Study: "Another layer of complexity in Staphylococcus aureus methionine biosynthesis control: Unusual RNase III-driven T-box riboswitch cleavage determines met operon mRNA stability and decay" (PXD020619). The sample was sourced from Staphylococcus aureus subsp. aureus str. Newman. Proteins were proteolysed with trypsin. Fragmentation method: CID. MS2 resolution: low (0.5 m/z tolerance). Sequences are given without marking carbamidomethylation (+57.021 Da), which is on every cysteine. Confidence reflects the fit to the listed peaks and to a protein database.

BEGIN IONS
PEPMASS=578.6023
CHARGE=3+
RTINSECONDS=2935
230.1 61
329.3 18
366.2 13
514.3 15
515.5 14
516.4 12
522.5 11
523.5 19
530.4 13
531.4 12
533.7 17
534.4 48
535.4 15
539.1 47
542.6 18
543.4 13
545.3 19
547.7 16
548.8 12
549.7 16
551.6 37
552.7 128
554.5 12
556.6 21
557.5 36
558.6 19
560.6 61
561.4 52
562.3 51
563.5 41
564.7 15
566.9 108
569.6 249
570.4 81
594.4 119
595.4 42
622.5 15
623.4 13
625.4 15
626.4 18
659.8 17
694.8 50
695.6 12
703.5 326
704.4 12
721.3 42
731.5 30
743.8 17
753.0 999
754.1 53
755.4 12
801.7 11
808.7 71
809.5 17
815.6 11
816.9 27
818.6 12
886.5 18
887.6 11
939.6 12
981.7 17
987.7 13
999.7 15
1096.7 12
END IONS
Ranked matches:
  TQVSEWER[Label:13C(6)15N(4)]DQYM[Oxidation]K[Label:13C(6)15N(2)]: very high, 98%
Mods: a heavy SILAC label on R8, oxidation on M12 and a heavy SILAC label on K13
Elemental formula: C61[13C]12H110N14[15N]6O26S
Theoretical neutral mass: 1732.7846 Da
Mass error: +0.3 ppm
Share of listed intensity explained: 43%
Backbone bonds with an ion: 4 of 12
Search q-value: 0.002
Peak annotations: 230.1 [b2], 703.5 [y10(2+)], 731.5 [b6], 753.0 [y11(2+)], 816.9 [y12(2+)]